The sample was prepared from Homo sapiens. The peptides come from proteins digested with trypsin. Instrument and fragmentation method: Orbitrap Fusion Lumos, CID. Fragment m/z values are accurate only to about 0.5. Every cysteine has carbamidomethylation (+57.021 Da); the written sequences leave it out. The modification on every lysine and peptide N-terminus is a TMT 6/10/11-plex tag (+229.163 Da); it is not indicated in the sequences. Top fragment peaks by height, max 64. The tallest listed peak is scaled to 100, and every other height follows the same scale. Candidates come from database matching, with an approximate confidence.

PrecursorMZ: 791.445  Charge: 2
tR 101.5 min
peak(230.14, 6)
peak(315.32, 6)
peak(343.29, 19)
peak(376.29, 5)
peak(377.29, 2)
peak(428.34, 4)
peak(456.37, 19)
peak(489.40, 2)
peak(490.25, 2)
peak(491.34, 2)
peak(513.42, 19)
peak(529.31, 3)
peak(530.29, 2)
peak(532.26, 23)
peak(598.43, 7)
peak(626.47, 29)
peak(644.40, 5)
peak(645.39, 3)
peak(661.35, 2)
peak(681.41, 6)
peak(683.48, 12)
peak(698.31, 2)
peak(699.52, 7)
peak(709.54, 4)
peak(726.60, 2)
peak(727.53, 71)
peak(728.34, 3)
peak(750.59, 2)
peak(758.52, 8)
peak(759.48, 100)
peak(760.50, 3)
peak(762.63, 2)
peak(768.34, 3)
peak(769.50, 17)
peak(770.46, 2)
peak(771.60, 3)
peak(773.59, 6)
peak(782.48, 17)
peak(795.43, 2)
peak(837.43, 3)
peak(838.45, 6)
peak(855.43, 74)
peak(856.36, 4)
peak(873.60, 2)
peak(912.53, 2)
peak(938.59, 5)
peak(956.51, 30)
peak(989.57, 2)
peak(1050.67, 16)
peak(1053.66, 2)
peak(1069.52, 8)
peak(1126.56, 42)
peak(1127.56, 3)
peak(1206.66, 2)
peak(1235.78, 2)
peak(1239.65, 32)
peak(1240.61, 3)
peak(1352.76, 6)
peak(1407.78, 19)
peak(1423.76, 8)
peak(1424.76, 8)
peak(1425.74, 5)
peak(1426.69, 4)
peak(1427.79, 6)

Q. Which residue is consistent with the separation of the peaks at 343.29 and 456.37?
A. gap=113.08; residue=leucine or isoleucine (L/I); residue mass=113.08

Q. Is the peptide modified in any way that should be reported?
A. Nope.

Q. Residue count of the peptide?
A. Peptide length = 14 residues.

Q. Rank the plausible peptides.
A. LLGLTPPEGGAGDR [very high, 99%]

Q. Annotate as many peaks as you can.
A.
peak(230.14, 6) ?
peak(315.32, 6) a1
peak(343.29, 19) b1
peak(376.29, 5) ?
peak(377.29, 2) ?
peak(428.34, 4) ?
peak(456.37, 19) b2
peak(489.40, 2) ?
peak(490.25, 2) ?
peak(491.34, 2) ?
peak(513.42, 19) b3
peak(529.31, 3) ?
peak(530.29, 2) ?
peak(532.26, 23) y6
peak(598.43, 7) a4
peak(626.47, 29) b4
peak(644.40, 5) ?
peak(645.39, 3) ?
peak(661.35, 2) y7
peak(681.41, 6) ?
peak(683.48, 12) ?
peak(698.31, 2) ?
peak(699.52, 7) a5
peak(709.54, 4) b5-H2O
peak(726.60, 2) ?
peak(727.53, 71) b5
peak(728.34, 3) b5 iso1
peak(750.59, 2) ?
peak(758.52, 8) y8
peak(759.48, 100) ?
peak(760.50, 3) ?
peak(762.63, 2) ?
peak(768.34, 3) ?
peak(769.50, 17) ?
peak(770.46, 2) ?
peak(771.60, 3) ?
peak(773.59, 6) ?
peak(782.48, 17) precursor-H2O²⁺
peak(795.43, 2) ?
peak(837.43, 3) y9-H2O
peak(838.45, 6) y9-NH3
peak(855.43, 74) y9
peak(856.36, 4) y9 iso1
peak(873.60, 2) ?
peak(912.53, 2) ?
peak(938.59, 5) y10-H2O
peak(956.51, 30) y10
peak(989.57, 2) ?
peak(1050.67, 16) b8
peak(1053.66, 2) ?
peak(1069.52, 8) y11
peak(1126.56, 42) y12
peak(1127.56, 3) y12 iso1
peak(1206.66, 2) ?
peak(1235.78, 2) b11
peak(1239.65, 32) y13
peak(1240.61, 3) y13 iso1
peak(1352.76, 6) ?
peak(1407.78, 19) b13
peak(1423.76, 8) ?
peak(1424.76, 8) ?
peak(1425.74, 5) ?
peak(1426.69, 4) ?
peak(1427.79, 6) ?